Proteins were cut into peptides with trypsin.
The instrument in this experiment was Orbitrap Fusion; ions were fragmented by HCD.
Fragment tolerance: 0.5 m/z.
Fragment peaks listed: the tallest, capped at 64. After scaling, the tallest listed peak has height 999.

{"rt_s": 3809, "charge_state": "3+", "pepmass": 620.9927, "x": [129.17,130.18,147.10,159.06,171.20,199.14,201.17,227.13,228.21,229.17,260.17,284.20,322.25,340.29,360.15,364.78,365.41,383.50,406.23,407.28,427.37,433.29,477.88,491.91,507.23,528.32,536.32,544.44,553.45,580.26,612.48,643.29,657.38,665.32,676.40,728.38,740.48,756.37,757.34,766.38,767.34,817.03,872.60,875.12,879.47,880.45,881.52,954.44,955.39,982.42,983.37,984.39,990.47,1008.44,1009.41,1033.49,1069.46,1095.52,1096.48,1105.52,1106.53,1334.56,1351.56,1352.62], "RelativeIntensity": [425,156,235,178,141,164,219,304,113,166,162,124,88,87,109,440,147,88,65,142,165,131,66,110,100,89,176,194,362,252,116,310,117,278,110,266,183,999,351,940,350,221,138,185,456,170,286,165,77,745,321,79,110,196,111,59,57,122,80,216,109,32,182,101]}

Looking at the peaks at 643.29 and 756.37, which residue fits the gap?
The observed gap, 113.08, agrees with the residue mass of leucine or isoleucine (L/I), 113.08.

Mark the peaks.
y1 +K 147.10
y2 +I 260.17
y3 +F 407.28
y4 +E 536.32
y5 +E 665.32
y6 +T 766.38
y7 +L 879.47
y8 +E 1008.44
y9 +P 1105.52
y9(2+) 553.45
y13(2+) 817.03
y14(2+) +E 881.52
b2 +VE 229.17
b5 +ERE 643.29
b5(2+) 322.25
b6 +L 756.37
b7(2+) +P 427.37
b8 +E 982.42
b8(2+) 491.91
b9 +L 1095.52
y1-H2O 129.17
y8-H2O 990.47
y9-H2O(2+) 544.44
y14-H2O(2+) 872.60
a2 201.17
b6 isotope 757.34
y6 isotope 767.34
y7 isotope 880.45
b8 isotope 983.37
y8 isotope 1009.41
b9 isotope 1096.48
y9 isotope 1106.53

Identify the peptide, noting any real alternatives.
VEERELPELTEEFIK
Match confidence: 99%
Also possible: none

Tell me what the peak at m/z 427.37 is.
The ion b7(2+) accounts for m/z 427.37: the first 7 residues (VEERELP), charge 2+.